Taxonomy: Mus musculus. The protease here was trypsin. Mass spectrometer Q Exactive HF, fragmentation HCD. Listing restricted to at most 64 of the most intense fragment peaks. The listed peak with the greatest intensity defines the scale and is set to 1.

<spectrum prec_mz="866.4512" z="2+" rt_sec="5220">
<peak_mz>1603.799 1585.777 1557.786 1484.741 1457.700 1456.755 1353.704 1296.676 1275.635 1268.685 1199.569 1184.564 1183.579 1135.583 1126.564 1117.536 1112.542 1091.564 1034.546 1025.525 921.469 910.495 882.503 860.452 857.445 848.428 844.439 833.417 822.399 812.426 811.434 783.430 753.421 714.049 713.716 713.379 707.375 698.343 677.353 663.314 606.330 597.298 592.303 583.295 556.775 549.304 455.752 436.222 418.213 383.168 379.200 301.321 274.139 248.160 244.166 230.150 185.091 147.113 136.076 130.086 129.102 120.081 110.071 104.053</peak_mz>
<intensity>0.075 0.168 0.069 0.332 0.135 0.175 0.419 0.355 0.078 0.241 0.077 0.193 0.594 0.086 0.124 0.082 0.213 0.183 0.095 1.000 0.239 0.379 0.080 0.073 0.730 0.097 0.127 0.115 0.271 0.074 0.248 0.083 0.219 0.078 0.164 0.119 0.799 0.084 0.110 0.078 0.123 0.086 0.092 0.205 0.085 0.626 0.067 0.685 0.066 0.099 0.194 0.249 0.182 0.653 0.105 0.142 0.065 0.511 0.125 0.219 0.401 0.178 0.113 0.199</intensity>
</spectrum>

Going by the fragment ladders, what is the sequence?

A precursor at m/z 866.4512 with charge 2+ means a neutral mass of 1730.888 Da.

y ladder (C-terminus first), start = water + proton (19.018):
y1 147.113: +128.095 = K
y2 248.160: +101.047 = T
y3 379.200: +131.040 = M
y4 436.222: +57.022 = G
y5 549.304: +113.082 = L/I
y6 606.330: +57.026 = G
y7 707.375: +101.045 = T
y8 822.399: +115.024 = D
y9 921.469: +99.070 = V
y10 1034.546: +113.077 = L/I
y11 1135.583: +101.037 = T
Interval from the last y ion to the full peptide (MH+): 596.31 = a stretch that the mass alone does not identify

In the b series, reading runs from the N-terminus and begins at a proton (1.007):
b 383.168: +382.161 = a stretch that the mass alone does not identify
b 597.298: +214.130 = a gap (could be L/I + T, in either order)
b 698.343: +101.045 = T
b 811.434: +113.091 = L/I
b 910.495: +99.061 = V
b 1025.525: +115.030 = D
b 1126.564: +101.039 = T
b 1183.579: +57.015 = G
b 1296.676: +113.097 = L/I
b 1353.704: +57.028 = G
b 1484.741: +131.037 = M
b 1585.777: +101.036 = T
Going from the last b ion to the whole peptide (MH+ minus water): 128.11 = K

These singly charged ions give only part of the sequence: <382.161><214.130>TLVDTGLGMTK. Each L may be isoleucine.

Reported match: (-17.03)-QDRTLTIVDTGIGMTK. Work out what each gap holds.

- (-17.03)-QDR: calculated 382.160, observed 382.161
- TL: calculated 214.132, observed 214.130
Whole peptide: calculated 1730.887 Da, measured 1730.888.

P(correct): 0.99
Peak annotations:
104.053,imm. M
129.102,y1-H2O
130.086,y1-NH3
147.113,y1
230.150,y2-H2O
248.160,y2
379.200,y3
383.168,b3
418.213,y4-H2O
436.222,y4
455.752,b8 2+
549.304,y5
583.295,b11-H2O 2+
592.303,b11 2+
597.298,b5
606.330,y6
677.353,b13 2+
698.343,b6
707.375,y7
753.421,y14 2+
783.430,a7
811.434,b7
822.399,y8
857.445,precursor-H2O 2+
882.503,a8
910.495,b8
921.469,y9
1025.525,b9
1034.546,y10
1126.564,b10
1135.583,y11
1183.579,b11
1268.685,a12
1296.676,b12
1353.704,b13
1484.741,b14
1557.786,a15
1585.777,b15